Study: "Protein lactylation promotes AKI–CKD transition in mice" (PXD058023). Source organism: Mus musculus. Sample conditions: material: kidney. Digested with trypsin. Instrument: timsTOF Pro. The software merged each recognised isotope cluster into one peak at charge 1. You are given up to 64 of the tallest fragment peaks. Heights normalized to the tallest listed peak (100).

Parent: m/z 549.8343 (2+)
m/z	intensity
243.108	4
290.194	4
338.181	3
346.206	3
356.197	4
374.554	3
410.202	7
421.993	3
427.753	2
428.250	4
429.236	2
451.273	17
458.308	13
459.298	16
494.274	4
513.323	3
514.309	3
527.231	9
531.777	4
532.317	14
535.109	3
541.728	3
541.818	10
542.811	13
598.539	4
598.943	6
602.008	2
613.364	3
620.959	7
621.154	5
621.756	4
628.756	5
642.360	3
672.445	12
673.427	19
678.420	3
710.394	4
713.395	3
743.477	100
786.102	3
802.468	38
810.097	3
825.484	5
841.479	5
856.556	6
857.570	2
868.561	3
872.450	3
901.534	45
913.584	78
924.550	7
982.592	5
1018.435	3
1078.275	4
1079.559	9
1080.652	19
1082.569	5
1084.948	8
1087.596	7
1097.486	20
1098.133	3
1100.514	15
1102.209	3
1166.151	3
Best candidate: GQGIAK[+86.0368]ALVR
ID confidence: fairly confident, 90%
Modified residues: hydroxyisobutyrylation on K6
Chemical formula: C48H87N15O14
Theoretical neutral mass: 1097.6557 Da
Precursor error: -1.5 ppm
Intensity explained: 38%
Bonds covered: 7 of 9
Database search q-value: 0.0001
Residues whose order the peaks leave open: G1-Q2, A7-L8
Marked peaks: 458.31: y4; 672.45: y5; 743.48: y6; 856.56: y7; 913.58: y8; 243.11: b3; 356.20: b4; 825.48: b8; 924.55: b9; 338.18: b4-H2O; 410.20: b5-NH3